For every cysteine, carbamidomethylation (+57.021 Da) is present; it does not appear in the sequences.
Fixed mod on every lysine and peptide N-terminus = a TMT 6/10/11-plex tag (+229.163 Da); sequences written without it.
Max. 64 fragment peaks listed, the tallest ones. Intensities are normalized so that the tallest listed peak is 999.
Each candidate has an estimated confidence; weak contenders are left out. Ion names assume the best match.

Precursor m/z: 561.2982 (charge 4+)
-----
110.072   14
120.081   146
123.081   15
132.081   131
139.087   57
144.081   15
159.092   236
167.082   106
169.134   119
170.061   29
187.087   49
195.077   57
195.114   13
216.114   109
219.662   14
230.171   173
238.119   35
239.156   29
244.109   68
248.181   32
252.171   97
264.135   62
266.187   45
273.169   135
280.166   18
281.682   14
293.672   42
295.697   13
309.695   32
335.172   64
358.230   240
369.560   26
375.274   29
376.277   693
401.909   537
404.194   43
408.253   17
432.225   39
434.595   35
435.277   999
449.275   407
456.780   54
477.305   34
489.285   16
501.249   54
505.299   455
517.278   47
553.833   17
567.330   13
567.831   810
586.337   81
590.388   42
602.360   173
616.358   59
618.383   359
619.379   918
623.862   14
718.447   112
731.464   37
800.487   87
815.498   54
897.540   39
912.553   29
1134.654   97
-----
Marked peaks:
376.277 y1 +K
281.682 y2++ +W
619.379 y3 +G
718.447 y4 +V
815.498 y5 +P
408.253 y5++
912.553 y6 +P
456.780 y6++
358.230 b1 +Q
505.299 b2 +F
618.383 b3 +L
731.464 b4 +I
273.169 y2-NH3++
623.862 y10-H3PO4++
800.487 b5-H3PO4
897.540 b6-H3PO4
477.305 a2
590.388 a3
195.114 internal PP
216.114 internal GW-CO
244.109 internal GW
120.081 imm F
159.092 imm W
230.171 whole tag
Call: QFLIS(ph)PPAS(ph)PPVGWK
How sure: 0.99
Other candidates: none found
Chemical formula: C95[13C]8H160N20[15N]2O29P2
Calculated mass: 2241.1406 Da
Mass error: +10.3 ppm
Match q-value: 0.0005
Precursor neutral mass: 2241.164 Da

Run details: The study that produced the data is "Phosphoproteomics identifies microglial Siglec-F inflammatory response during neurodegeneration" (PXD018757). Species: Mus musculus. Protease used: trypsin. Fragmentation was carried out by HCD.